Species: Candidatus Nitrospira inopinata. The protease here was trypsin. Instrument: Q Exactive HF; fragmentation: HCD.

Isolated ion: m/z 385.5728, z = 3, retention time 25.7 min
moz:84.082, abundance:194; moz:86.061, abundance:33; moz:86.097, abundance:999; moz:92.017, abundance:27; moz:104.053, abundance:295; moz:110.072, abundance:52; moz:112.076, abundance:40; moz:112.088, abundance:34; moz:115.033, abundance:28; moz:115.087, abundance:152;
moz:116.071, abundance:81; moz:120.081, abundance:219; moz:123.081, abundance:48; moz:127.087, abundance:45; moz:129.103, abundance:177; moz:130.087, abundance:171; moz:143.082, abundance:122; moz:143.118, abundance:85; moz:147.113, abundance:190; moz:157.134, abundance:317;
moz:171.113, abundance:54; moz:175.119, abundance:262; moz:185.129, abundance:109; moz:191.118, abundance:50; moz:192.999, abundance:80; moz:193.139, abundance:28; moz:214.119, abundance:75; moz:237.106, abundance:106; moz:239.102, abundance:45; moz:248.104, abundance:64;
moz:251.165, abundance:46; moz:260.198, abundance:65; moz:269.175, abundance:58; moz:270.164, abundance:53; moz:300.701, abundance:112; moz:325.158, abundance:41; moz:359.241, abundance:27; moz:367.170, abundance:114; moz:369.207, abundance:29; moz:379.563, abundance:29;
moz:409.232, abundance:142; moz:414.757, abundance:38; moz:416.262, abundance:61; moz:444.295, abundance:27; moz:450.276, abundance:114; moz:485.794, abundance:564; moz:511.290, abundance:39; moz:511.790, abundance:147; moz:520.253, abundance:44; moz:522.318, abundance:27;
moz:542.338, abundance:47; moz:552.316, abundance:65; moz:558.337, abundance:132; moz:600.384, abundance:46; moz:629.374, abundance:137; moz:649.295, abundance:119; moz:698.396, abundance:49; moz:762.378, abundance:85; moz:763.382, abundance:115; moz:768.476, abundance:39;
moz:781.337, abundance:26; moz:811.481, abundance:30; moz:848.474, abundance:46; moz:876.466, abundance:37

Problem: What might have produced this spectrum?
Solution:
1) ALAALDRGLVR [0.99]

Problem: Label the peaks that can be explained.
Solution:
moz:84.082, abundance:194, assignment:none; moz:86.061, abundance:33, assignment:none; moz:86.097, abundance:999, assignment:imm L/I; moz:92.017, abundance:27, assignment:none; moz:104.053, abundance:295, assignment:none; moz:110.072, abundance:52, assignment:none; moz:112.076, abundance:40, assignment:none; moz:112.088, abundance:34, assignment:imm R-17; moz:115.033, abundance:28, assignment:none; moz:115.087, abundance:152, assignment:none;
moz:116.071, abundance:81, assignment:none; moz:120.081, abundance:219, assignment:none; moz:123.081, abundance:48, assignment:none; moz:127.087, abundance:45, assignment:none; moz:129.103, abundance:177, assignment:none; moz:130.087, abundance:171, assignment:none; moz:143.082, abundance:122, assignment:none; moz:143.118, abundance:85, assignment:none; moz:147.113, abundance:190, assignment:none; moz:157.134, abundance:317, assignment:a2;
moz:171.113, abundance:54, assignment:none; moz:175.119, abundance:262, assignment:y1; moz:185.129, abundance:109, assignment:b2; moz:191.118, abundance:50, assignment:none; moz:192.999, abundance:80, assignment:none; moz:193.139, abundance:28, assignment:none; moz:214.119, abundance:75, assignment:none; moz:237.106, abundance:106, assignment:none; moz:239.102, abundance:45, assignment:none; moz:248.104, abundance:64, assignment:none;
moz:251.165, abundance:46, assignment:none; moz:260.198, abundance:65, assignment:none; moz:269.175, abundance:58, assignment:none; moz:270.164, abundance:53, assignment:none; moz:300.701, abundance:112, assignment:y5(2+); moz:325.158, abundance:41, assignment:none; moz:359.241, abundance:27, assignment:none; moz:367.170, abundance:114, assignment:none; moz:369.207, abundance:29, assignment:none; moz:379.563, abundance:29, assignment:none;
moz:409.232, abundance:142, assignment:none; moz:414.757, abundance:38, assignment:y7(2+); moz:416.262, abundance:61, assignment:none; moz:444.295, abundance:27, assignment:y4; moz:450.276, abundance:114, assignment:y8(2+); moz:485.794, abundance:564, assignment:y9(2+); moz:511.290, abundance:39, assignment:none; moz:511.790, abundance:147, assignment:none; moz:520.253, abundance:44, assignment:none; moz:522.318, abundance:27, assignment:none;
moz:542.338, abundance:47, assignment:y10(2+); moz:552.316, abundance:65, assignment:none; moz:558.337, abundance:132, assignment:none; moz:600.384, abundance:46, assignment:none; moz:629.374, abundance:137, assignment:none; moz:649.295, abundance:119, assignment:none; moz:698.396, abundance:49, assignment:y6-17; moz:762.378, abundance:85, assignment:none; moz:763.382, abundance:115, assignment:none; moz:768.476, abundance:39, assignment:none;
moz:781.337, abundance:26, assignment:none; moz:811.481, abundance:30, assignment:y7-17; moz:848.474, abundance:46, assignment:none; moz:876.466, abundance:37, assignment:none

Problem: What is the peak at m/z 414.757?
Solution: m/z 414.757 corresponds to y7(2+), i.e. the last 7 residues (LDRGLVR), charge 2+.

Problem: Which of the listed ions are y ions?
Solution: y1, y4, y5, y7, y8, y9 and y10.

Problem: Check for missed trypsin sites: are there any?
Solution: Yes, 1; the enzyme did not cut after R7.

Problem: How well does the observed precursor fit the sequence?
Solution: Theory gives m/z 385.5717; the error is then +3.0 ppm.